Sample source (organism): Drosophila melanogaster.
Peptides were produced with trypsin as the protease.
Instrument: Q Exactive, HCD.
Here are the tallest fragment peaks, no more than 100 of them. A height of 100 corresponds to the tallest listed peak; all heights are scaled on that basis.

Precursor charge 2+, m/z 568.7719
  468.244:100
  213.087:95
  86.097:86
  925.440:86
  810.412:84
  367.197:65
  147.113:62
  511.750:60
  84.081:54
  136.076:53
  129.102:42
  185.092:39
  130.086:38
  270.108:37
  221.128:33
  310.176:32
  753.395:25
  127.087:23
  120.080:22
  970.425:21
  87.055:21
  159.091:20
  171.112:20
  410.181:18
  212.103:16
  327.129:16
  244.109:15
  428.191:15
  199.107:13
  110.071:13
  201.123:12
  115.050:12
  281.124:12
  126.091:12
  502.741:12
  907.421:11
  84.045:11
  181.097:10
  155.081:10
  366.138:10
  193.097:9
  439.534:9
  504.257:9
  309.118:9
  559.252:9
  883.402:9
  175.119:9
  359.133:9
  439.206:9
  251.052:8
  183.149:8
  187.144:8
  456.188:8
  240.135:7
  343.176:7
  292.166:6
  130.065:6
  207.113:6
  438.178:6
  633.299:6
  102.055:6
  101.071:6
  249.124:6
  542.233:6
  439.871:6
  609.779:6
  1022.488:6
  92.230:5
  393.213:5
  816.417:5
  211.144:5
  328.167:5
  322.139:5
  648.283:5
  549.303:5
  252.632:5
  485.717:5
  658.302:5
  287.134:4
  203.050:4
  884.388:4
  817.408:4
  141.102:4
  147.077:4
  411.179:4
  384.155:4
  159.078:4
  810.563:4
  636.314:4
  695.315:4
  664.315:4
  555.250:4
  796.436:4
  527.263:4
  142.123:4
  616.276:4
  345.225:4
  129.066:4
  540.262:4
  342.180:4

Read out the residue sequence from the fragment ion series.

Precursor at m/z 568.7719 and 2+, hence neutral mass 1135.529 Da.

y ions, from the C-terminus, starting at water plus a proton (19.018):
y1 147.113: +128.095 = K
y2 310.176: +163.063 = Y
y3 367.197: +57.021 = G
y4 468.244: +101.047 = T
y6 753.395: +285.151 = a gap (could be E + R, or V + W, in either order)
y7 810.412: +57.017 = G
y8 925.440: +115.028 = D
y9 1022.488: +97.048 = P
What remains between the final y ion and the whole peptide (MH+)? 114.05 = tentatively N, or G + G

b series, read from the N-terminus, starting from a proton (1.007):
b 115.050: +114.043 = tentatively N, or G + G
b 212.103: +97.053 = P
b 327.129: +115.026 = D
b 384.155: +57.026 = G

What the steps support is <gap 114.043>PDG<gap 285.151>TGYK; they leave the rest open.

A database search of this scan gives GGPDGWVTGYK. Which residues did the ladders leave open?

114.043 = GG (calculated 114.043)
285.151 = WV (calculated 285.148)
Total: 1135.530 Da calculated, 1135.529 Da from the precursor.

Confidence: confident
Peak annotations:
m/z 147.11: y1
m/z 310.18: y2
m/z 367.20: y3
m/z 468.24: y4
m/z 753.40: y6
m/z 810.41: y7
m/z 925.44: y8
m/z 1022.49: y9
m/z 511.75: y9(2+)
m/z 540.26: y10(2+)
m/z 115.05: b2
m/z 212.10: b3
m/z 327.13: b4
m/z 384.16: b5
m/z 129.10: y1-H2O
m/z 130.09: y1-NH3
m/z 292.17: y2-H2O
m/z 549.30: y5-H2O
m/z 907.42: y8-H2O
m/z 502.74: y9-H2O(2+)
m/z 309.12: b4-H2O
m/z 366.14: b5-H2O
m/z 87.06: a2
m/z 127.09: internal GP-CO
m/z 155.08: internal GP
m/z 159.08: internal TG
m/z 185.09: internal PD-CO
m/z 201.12: internal VT
m/z 213.09: internal PD
m/z 244.11: internal GW
m/z 270.11: internal GPD
m/z 322.14: internal TGY
m/z 343.18: internal GWV
m/z 359.13: internal DGW
m/z 456.19: internal PDGW
m/z 84.08: immonium K-NH3
m/z 136.08: immonium Y
m/z 159.09: immonium W